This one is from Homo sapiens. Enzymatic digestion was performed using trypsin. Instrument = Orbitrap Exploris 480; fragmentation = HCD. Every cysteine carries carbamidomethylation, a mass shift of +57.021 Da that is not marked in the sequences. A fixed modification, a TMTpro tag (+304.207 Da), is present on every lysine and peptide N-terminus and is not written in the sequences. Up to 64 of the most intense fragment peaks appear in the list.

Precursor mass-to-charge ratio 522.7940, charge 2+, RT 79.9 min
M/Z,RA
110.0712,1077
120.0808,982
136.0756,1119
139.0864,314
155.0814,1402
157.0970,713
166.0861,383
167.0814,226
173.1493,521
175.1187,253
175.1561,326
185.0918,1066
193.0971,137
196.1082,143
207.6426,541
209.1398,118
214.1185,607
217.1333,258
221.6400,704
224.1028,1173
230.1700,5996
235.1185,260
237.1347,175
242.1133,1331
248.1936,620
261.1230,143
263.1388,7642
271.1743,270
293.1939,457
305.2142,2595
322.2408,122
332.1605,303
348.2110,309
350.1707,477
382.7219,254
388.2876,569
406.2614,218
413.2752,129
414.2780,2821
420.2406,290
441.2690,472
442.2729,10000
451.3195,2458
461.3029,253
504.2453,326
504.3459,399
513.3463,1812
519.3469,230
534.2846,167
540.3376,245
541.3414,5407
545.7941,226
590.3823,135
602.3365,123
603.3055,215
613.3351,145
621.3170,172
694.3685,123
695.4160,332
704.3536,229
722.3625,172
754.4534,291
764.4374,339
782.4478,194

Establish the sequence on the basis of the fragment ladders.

Neutral precursor mass: 1043.573 Da, from m/z 522.7940 at charge 2+.

y series | from C-terminus | start H2O + H+ (19.018):
y1 166.0861: +147.0683 = F
y2 263.1388: +97.0527 = P
y3 350.1707: +87.0319 = S
y5 504.2453: +154.0746 = a gap consistent with G + P
From the end of the y ladder to the whole peptide (MH+): 540.34 = a gap consistent with H + V, after taking off the terminal +304.21

b series, N-terminal residue first, counted from a proton (1.007):
b1 442.2729: +441.2656 = H with the terminal +304.21
b2 541.3414: +99.0685 = V
b4 695.4160: +154.0746 = a gap consistent with G + P
b5 782.4478: +87.0318 = S
MH+ less water exceeds the last b ion by 244.12, corresponding to a gap consistent with F + P, or L/I + M

These steps get as far as HV{154.0746}SPF, leaving the gaps open.

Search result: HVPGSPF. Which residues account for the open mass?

PG weighs 154.074, for the gap of 154.0746.
The whole peptide comes to 1043.572 Da, against 1043.573 measured.

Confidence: fairly high
Fragment assignments: 166.09 y1; 263.14 y2; 350.17 y3; 504.25 y5; 442.27 b1; 541.34 b2; 695.42 b4; 348.21 b4++; 782.45 b5; 332.16 y3-H2O; 764.44 b5-H2O; 382.72 b5-H2O++; 414.28 a1; 513.35 a2; 754.45 a5; 155.08 internal PG; 157.10 internal SP-CO; 167.08 internal SP-H2O; 185.09 internal SP; 224.10 internal PGS-H2O; 242.11 internal PGS; 110.07 H immonium; 120.08 F immonium; 305.21 cleaved tag